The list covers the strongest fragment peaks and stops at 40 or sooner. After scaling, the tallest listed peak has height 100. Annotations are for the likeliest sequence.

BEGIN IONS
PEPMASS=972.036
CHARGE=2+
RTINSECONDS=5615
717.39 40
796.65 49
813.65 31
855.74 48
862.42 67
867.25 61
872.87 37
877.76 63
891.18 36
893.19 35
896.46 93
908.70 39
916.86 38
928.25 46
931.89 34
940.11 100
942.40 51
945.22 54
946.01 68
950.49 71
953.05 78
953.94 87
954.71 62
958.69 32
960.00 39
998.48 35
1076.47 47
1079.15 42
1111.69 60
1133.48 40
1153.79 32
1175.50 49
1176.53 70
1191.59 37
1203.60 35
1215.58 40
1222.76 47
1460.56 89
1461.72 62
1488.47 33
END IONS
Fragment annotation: 862.42 y7 | 867.25 b10 | 1076.47 y9 | 1175.50 y10 | 1460.56 y13 | 1461.72 y13 M+1
ID: AGLGALN(deam)GLVTLQQFNAVR, 0.35

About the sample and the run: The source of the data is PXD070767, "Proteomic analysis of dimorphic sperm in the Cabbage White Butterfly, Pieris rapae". The material is from Pieris rapae rapae. Experimental condition: health: wild-caught adult male. The protein sample was treated with trypsin for digestion. Run on Orbitrap Fusion Lumos, fragmented with CID. Fragment tolerance: 0.5 m/z.